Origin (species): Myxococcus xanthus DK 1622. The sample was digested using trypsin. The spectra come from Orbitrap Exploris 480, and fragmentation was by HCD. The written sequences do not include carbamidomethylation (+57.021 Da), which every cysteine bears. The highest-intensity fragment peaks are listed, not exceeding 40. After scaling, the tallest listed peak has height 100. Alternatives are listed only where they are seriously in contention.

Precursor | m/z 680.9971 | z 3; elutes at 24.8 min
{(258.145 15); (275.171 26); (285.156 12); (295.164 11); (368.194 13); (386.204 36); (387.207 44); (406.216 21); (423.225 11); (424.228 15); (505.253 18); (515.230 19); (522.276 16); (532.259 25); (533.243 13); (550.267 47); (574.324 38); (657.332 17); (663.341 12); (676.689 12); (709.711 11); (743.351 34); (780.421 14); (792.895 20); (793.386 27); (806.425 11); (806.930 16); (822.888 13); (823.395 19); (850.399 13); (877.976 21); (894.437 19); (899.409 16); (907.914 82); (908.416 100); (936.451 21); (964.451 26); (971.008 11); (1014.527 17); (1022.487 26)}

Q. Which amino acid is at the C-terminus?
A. R, that is, arginine.

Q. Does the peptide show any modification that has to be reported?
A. No modification to report.

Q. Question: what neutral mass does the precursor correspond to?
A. In daltons, 2039.969, from (m/z − 1.00728) × 3.

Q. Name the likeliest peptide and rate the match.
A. LLDDVGDYKQAYNELER
Assignment confidence: 0.90
Close rivals: none found

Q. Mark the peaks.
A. {"657.332": "y10++", "743.351": "y12++", "792.895": "y13++", "823.395": "y6+", "850.399": "y14++", "894.437": "y7+", "899.409": "y15-NH3++", "907.914": "y15++", "908.416": "y15++ isotope", "964.451": "y16++", "1022.487": "y8+"}

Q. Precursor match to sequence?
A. The mass error is -5.2 ppm, as the calculated m/z is 681.0006.

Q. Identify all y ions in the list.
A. y6, y7, y8, y10, y12, y13, y14, y15 and y16.

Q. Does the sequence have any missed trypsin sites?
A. It contains 1, located after K9.